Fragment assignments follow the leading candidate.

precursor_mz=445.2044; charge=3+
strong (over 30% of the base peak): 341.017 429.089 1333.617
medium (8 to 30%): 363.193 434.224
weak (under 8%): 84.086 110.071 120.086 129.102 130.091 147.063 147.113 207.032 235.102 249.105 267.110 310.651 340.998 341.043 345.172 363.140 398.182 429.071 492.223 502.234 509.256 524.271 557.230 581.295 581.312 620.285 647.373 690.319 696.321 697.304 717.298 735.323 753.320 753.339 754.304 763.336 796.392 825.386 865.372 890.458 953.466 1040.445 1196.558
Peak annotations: 110.071 imm H | 129.102 y1-H2O | 147.113 y1 | 267.110 b2 | 345.172 y3-H2O | 363.140 b3-H2O | 363.193 y3 | 434.224 y4 | 492.223 b4-NH3 | 509.256 b4 | 581.295 y5 | 620.285 b5-H2O | 696.321 y6 | 753.320 b6 | 953.466 y8 | 1040.445 b9-H2O | 1196.558 y10
Rank 1: HENKEDFASEK
P(correct): 0.99
Alternative assignments: nothing close
Mass error: -2.4 ppm; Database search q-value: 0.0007; Order not fixed by the main ion series: S9-E10

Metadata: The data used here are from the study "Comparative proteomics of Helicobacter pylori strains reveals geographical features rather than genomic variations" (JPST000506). The sample: organism: Helicobacter pylori. The digest was prepared with trypsin.